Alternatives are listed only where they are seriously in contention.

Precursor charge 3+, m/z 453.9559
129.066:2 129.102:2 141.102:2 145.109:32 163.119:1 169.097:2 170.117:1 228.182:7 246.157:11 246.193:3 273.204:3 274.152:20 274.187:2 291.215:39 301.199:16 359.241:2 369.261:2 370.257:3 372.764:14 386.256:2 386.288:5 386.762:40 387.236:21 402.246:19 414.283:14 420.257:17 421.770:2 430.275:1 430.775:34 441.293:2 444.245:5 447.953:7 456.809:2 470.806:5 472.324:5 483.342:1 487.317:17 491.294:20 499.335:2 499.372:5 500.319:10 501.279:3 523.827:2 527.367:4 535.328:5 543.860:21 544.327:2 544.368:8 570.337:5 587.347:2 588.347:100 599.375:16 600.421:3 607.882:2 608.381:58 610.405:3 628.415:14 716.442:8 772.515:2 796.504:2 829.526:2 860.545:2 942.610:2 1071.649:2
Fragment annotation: 588.347: y4 | 386.762: b4^2+ | 291.215: y1 | 430.775: y5^2+ | 145.109: whole tag | 543.860: y7^2+ | 387.236: b2 | 274.152: b1 | 491.294: y3 | 402.246: y2-H2O | 420.257: y2 | 487.317: y6^2+ | 246.157: a1 | 500.319: b3 | 447.953: p-H2O^3+ | 386.288: internal IK(+144.10) | 499.372: internal IIK(+144.10) | 570.337: y4-H2O | 472.324: a3 | 535.328: b7^2+ | 470.806: b6^2+ | 273.204: y1-H2O | 370.257: internal K(+144.10)P | 860.545: y5 | 359.241: a2 | 421.770: y5-H2O^2+ | 772.515: b4 | 274.187: y1-NH3 | 141.102: internal PA-CO | 441.293: internal K(+144.10)PA | 169.097: internal PA | 483.342: internal IK(+144.10)P
Putative IDs:
1. (+144.10)-EIIK(+144.10)PAEK(+144.10): 99%
Formula: C54[13C]9H110N13[15N]3O16; Calculated mass: 1358.8499 Da; Precursor error: -2.9 ppm; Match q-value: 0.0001; Source protein: Periostin (POSTN, Q15063); Location: 490-497; Observed mass: 1358.846 Da

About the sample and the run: The sample material stems from Homo sapiens. Sample details: material: brain vessel tissue; groups in itraq mix: control and three intracranial aneurysm subgroups (pooled). Proteolysis: trypsin. Fragmentation: HCD; instrument: LTQ Orbitrap.